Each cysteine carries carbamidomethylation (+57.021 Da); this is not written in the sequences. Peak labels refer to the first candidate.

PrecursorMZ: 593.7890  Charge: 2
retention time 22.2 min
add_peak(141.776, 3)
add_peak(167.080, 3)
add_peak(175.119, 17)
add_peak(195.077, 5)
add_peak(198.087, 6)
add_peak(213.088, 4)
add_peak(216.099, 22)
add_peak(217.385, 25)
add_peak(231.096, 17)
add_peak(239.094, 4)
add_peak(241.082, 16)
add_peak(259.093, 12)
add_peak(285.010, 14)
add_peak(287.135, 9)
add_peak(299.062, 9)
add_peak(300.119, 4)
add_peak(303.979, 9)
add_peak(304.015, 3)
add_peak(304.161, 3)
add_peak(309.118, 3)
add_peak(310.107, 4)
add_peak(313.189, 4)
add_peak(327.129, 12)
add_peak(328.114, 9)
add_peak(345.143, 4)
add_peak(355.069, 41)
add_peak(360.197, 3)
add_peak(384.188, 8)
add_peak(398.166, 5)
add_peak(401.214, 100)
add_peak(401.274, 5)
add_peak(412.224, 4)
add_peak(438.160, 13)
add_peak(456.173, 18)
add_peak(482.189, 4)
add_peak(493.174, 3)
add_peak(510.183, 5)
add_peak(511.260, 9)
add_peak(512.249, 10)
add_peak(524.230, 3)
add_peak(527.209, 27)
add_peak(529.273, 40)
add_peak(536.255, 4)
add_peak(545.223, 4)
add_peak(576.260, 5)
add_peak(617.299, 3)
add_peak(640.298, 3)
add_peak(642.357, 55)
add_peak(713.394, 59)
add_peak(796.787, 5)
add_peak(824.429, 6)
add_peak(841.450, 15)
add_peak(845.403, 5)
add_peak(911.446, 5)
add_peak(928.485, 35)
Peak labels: y1 (175.119), int(SQ-H2O) (198.087), int(SQ) (216.099), a2 (231.096), b2-H2O (241.082), b2 (259.093), y2-NH3 (287.135), y2 (304.161), int(QAL) (313.189), int(ESQ-H2O) (327.129), b3-H2O (328.114), int(ESQ) (345.143), y3-NH3 (384.188), y3 (401.214), y7-H2O++ (412.224), b4-H2O (456.173), y4-H2O (511.260), y4-NH3 (512.249), b5-H2O (527.209), y4 (529.273), b5 (545.223), b6-H2O (640.298), y5 (642.357), y6 (713.394), y7-NH3 (824.429), y7 (841.450), y8 (928.485)
Shortlist:
* EESQALQPER, 0.99
Mods: none | Theoretical neutral mass: 1185.5626 Da | Mass error: +0.7 ppm | Bonds covered: 8 of 9 | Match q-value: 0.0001 | Protein: P-type phospholipid transporter (abca4b, F1R045) | Location: 1242-1251 | Protein's organism: Danio rerio | Observed mass: 1185.563 Da | Order not fixed by the main ion series: none

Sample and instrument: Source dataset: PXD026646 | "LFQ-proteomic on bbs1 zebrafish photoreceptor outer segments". The sample analysed here came from Danio rerio. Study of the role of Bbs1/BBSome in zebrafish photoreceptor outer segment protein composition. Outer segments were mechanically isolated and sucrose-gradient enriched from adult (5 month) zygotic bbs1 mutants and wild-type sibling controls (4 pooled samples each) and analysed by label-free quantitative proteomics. Conditions of this sample: material: photoreceptor outer segments (retina); genotype: bbs1 knockout; time: adult, 5 months; extract: sucrose gradient enriched outer segments. Protein digestion was performed with trypsin. Spectra were recorded on Q Exactive HF using HCD fragmentation.